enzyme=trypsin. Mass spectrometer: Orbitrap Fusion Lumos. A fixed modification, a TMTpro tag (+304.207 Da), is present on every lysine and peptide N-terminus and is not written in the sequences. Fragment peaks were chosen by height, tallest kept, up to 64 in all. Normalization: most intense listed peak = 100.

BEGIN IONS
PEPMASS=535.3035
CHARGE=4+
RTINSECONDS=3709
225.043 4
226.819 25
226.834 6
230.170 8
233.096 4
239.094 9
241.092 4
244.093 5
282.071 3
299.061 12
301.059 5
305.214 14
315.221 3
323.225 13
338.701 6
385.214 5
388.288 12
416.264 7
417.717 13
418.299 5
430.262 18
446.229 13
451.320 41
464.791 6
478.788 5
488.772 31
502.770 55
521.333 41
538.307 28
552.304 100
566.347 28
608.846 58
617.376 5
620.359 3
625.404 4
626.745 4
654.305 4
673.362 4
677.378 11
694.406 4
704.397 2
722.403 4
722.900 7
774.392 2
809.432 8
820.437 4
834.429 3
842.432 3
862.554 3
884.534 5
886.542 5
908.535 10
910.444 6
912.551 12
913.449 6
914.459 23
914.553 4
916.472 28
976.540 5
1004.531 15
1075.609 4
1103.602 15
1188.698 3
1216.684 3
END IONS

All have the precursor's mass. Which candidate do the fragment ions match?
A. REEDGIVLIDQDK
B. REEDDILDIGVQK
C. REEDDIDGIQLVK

Option A: REEDGIVLIDQDK.

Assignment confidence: confident
Marked peaks: 451.32 (y1) | 566.35 (y2) | 694.41 (y3) | 809.43 (y4) | 834.43 (b4) | 417.72 (b4++) | 446.23 (b5++) | 1004.53 (b6) | 502.77 (b6++) | 1103.60 (b7) | 552.30 (b7++) | 1216.68 (b8) | 608.85 (b8++) | 722.90 (b10++) | 677.38 (y3-NH3) | 338.70 (y3-H2O++) | 976.54 (a6) | 1075.61 (a7) | 244.09 (internal DQ) | 305.21 (whole tag)